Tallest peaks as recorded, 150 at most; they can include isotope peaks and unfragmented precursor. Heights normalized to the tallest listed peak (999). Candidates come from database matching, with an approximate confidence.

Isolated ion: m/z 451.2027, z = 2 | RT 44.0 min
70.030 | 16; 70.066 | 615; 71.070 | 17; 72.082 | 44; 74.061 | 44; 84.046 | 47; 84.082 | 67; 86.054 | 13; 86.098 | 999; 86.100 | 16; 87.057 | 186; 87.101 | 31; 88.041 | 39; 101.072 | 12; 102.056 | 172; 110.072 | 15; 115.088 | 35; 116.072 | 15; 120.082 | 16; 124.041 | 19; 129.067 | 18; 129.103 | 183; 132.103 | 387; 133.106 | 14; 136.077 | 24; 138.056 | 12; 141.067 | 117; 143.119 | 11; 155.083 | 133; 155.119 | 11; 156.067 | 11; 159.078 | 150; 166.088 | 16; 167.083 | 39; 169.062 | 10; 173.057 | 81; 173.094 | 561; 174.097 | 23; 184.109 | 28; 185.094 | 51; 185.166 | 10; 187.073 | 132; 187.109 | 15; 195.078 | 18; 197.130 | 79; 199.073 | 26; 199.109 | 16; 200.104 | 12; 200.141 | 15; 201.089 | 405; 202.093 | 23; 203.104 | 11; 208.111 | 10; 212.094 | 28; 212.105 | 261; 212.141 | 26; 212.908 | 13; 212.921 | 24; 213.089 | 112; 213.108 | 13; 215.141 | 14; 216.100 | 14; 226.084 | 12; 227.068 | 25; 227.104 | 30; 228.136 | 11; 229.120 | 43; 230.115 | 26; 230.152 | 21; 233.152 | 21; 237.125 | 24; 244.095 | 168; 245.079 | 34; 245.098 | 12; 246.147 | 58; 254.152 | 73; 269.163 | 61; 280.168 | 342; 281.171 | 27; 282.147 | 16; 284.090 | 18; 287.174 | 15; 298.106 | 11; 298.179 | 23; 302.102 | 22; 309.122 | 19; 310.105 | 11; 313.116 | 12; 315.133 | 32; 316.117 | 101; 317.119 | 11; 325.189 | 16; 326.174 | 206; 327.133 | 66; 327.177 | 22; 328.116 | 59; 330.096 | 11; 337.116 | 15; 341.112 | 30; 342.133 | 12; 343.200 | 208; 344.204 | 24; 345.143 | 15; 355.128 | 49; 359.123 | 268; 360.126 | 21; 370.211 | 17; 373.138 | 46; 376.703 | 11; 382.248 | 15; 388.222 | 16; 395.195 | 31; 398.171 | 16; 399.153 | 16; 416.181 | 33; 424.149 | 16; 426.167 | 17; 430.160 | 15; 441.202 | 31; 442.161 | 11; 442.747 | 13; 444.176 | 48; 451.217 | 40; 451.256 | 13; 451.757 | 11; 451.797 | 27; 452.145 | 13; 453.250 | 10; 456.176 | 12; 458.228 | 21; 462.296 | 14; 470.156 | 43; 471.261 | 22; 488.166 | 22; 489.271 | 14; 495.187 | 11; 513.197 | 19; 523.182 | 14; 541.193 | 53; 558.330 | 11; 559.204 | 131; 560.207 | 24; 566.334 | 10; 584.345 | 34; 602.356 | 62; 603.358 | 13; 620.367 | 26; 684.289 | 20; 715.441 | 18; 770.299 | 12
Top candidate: AEDGADPNL, probability 0.99
Molecular formula: C36H56N10O17
Monoisotopic mass: 900.3825 Da
Matched intensity: 70%
Bond coverage: 7 of 8
From protein: G2/mitotic-specific cyclin-B1 (CCNB1, P14635)
Stretches of unproven order: A1-E2
Identified fragments: immonium P (70.066), immonium P isotope (71.070), immonium E-H2O (84.046), immonium L/I (86.098), immonium N (87.057), immonium L/I isotope (87.101), immonium D (88.041), internal GA-CO (101.072), immonium E (102.056), internal GA (129.067), y1 (132.103), y1 isotope (133.106), internal AD-CO (159.078), internal DG (173.057), a2 (173.094), a2 isotope (174.097), internal PN-CO (184.109), internal DP-CO (185.094), internal AD (187.073), b2 (201.089), b2 isotope (202.093), internal PN (212.105), internal DP (213.089), internal ED-H2O (227.068), y2-H2O (228.136), y2-NH3 (229.120), internal DGA (244.095), internal ED (245.079), internal DGA isotope (245.098), y2 (246.147), internal EDG-H2O (284.090), b3-H2O (298.106), internal EDG (302.102), b3 (316.117), b3 isotope (317.119), y3-H2O (325.189), y3-NH3 (326.174), internal DPN (327.133), y3-NH3 isotope (327.177), y3 (343.200), y3 isotope (344.204), a4 (345.143), b4-H2O (355.128), internal DGAD (359.123), internal DGAD isotope (360.126), b4 (373.138), internal ADPN (398.171), a5 (416.181), b5-H2O (426.167), y4-NH3 (441.202), b5 (444.176), y4 (458.228), b6-H2O (541.193), b6 (559.204), b6 isotope (560.207), y7-NH3 (684.289), b8 (770.299)

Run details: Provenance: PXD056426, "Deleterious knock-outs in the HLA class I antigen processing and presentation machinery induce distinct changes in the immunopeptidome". The sample material stems from Homo sapiens. The study examines how knocking out single genes of the HLA class I antigen processing and presentation machinery (B2M, TAP1, TAP2, TAPBP, IRF2, PDIA3, ERAP1, GANAB, SPPL3, CANX, CALR) in isogenic HAP1 cells changes the presented immunopeptidome compared with wild type cells. Three biological replicates per clone were immunoprecipitated for HLA-I peptides and measured by DDA and DIA, alongside shotgun proteomics. Recorded for this sample: strain: HAP1; material: cultured cells; extract: HLA class I immunopeptides (W6/32 immunoprecipitation). The peptides under study were measured in the absence of a protease digestion step. The instrument was Q Exactive HF, and the fragmentation method was HCD.